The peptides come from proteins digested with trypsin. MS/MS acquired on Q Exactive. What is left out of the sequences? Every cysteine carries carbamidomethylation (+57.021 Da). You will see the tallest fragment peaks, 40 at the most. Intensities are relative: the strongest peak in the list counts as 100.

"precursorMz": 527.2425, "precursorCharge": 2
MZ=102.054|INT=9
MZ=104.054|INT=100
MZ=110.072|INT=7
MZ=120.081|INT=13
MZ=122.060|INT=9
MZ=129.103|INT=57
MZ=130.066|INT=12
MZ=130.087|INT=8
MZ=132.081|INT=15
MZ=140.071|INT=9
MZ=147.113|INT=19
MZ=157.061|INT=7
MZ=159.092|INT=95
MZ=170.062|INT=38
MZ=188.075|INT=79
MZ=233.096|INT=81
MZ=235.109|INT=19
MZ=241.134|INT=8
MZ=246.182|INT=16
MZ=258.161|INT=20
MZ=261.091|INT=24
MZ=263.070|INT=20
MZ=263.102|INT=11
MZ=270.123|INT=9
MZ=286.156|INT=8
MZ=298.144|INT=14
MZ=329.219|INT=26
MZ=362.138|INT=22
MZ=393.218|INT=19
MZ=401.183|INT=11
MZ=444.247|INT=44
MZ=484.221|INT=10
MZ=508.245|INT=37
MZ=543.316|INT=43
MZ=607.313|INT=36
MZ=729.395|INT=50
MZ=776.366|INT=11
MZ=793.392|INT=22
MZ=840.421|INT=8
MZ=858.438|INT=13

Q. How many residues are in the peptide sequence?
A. Residue count: 8.

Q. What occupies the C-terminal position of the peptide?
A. That is lysine (K).

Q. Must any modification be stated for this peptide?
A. Reportable modification: yes; oxidation on M6.

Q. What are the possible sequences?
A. MEWVDM[Oxidation]VK - confident

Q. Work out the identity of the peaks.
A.
  147.113 y1
  246.182 y2
  393.218 y3
  508.245 y4
  607.313 y5
  793.392 y6
  261.091 b2
  129.103 y1-H2O
  130.087 y1-NH3
  329.219 y3-CH4SO
  444.247 y4-CH4SO
  543.316 y5-CH4SO
  729.395 y6-CH4SO
  776.366 y6-NH3
  858.438 y7-CH4SO
  233.096 a2
  258.161 internal WV-CO
  263.070 internal DM[Oxidation]
  286.156 internal WV
  362.138 internal VDM[Oxidation]
  401.183 internal WVD
  102.054 imm E
  104.054 imm M
  159.092 imm W